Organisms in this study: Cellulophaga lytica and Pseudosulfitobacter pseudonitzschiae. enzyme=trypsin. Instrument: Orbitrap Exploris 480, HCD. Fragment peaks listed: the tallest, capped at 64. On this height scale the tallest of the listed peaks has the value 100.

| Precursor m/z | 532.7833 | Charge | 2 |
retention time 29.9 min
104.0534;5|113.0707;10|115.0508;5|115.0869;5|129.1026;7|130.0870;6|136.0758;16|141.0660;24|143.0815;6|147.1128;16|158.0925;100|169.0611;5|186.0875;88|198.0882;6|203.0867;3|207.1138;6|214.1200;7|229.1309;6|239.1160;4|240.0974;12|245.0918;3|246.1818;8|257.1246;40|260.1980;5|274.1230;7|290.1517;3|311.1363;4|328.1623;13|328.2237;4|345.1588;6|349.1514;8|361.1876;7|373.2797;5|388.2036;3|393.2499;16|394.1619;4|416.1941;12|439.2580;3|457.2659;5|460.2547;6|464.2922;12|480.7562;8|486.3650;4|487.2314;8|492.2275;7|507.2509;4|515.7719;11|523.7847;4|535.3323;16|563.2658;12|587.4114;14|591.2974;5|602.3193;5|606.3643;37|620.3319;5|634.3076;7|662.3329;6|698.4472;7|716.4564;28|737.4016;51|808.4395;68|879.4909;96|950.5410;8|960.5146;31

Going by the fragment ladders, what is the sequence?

The precursor's neutral mass is 1063.552 Da, given m/z 532.7833 and charge 2+.

From a start of water plus a proton (19.018), the y ions read from the C-terminal end:
y1 147.1128: +128.0950 = K
y2 246.1818: +99.0690 = V
y3 393.2499: +147.0681 = F
y4 464.2922: +71.0423 = A
y6 606.3643: +142.0721 = maybe A + A
y7 737.4016: +131.0373 = M
y8 808.4395: +71.0379 = A
End of the y ladder to MH+: 256.12 = maybe Q + Q

b ladder, starting at 1.007 for a proton, read from the N-terminus:
b2 186.0875: +185.0802 = a gap, perhaps A + N, or G + Q
b3 257.1246: +71.0371 = A
b4 328.1623: +71.0377 = A

So far the sequence reads [185.0802]AAM[142.0721]AFVK, with masses in place of the unread parts.

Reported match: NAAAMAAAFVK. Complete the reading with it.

The gap of 185.0802 is NA, calculated 185.080.
The gap of 142.0721 is AA, calculated 142.074.
The peptide's calculated mass is 1063.548 Da.

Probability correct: 99%
Labelled peaks:
147.1128 y1
246.1818 y2
393.2499 y3
464.2922 y4
606.3643 y6
737.4016 y7
808.4395 y8
186.0875 b2
257.1246 b3
328.1623 b4
129.1026 y1-H2O
130.0870 y1-NH3
169.0611 b2-NH3
239.1160 b3-H2O
240.0974 b3-NH3
311.1363 b4-NH3
158.0925 a2
229.1309 a3
115.0869 int. AA-CO
143.0815 int. AA
203.0867 int. AM
214.1200 int. AAA
274.1230 int. AAM
290.1517 int. AAF
345.1588 int. AAAM
361.1876 int. AAAF
104.0534 immonium M
Probably mixed in: NAYETLLIK/2 at m/z 532.81, with y2 260.1980, b3 349.1514, y3 373.2797, y4 486.3650, y5 587.4114, y6 716.4564